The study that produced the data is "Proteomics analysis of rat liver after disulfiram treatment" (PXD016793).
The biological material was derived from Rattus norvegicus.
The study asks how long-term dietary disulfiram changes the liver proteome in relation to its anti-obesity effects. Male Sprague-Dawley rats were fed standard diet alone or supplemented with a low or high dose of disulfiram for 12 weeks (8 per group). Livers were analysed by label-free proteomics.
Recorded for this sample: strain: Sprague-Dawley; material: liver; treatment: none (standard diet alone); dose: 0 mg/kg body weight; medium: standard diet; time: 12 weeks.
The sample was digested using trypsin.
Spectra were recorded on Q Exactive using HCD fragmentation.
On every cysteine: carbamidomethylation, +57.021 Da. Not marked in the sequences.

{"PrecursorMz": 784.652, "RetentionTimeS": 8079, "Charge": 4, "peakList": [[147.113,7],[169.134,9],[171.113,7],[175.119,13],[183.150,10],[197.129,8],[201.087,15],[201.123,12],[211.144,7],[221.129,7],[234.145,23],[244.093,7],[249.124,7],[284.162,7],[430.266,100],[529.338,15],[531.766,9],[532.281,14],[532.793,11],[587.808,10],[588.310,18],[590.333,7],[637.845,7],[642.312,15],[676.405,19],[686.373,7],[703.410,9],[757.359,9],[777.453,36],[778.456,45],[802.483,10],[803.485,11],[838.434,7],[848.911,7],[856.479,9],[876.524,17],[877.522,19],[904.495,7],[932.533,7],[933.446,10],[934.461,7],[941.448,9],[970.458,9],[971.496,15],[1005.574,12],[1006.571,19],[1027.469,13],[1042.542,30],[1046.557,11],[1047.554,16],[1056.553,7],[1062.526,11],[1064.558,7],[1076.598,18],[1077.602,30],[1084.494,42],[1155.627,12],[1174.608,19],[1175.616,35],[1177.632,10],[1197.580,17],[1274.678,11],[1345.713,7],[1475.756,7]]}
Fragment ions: 175.119 = y1 | 642.312 = y5 | 970.458 = y9 | 1027.469 = y10 | 1084.494 = y11 | 1197.580 = y12 | 848.911 = y17++ | 941.448 = y19++ | 856.479 = b8 | 971.496 = b9 | 1042.542 = b10 | 1155.627 = b11 | 1046.557 = b21-NH3++
Call: GDITKLEVDAIVNAANNSLLGGGGVDGCIHR
Match probability: 90%
PTMs: only the fixed ones
Formula: C131H219N41O46S
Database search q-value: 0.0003
From protein: ADP-ribose glycohydrolase MACROD1 (Macrod1, Q8K4G6)
Residues: 92-122
Protein's organism: Rattus norvegicus
Probable co-eluting peptide: LPLEHLVEDQVAEVTFVPVSK [z=3] - 147.113 = y1 | 211.144 = b2 | 234.145 = y2 | 430.266 = y4 | 529.338 = y5 | 590.333 = b5 | 676.405 = y6 | 703.410 = b6 | 777.453 = y7 | 802.483 = b7 | 876.524 = y8 | 1076.598 = y10 | 1174.608 = b10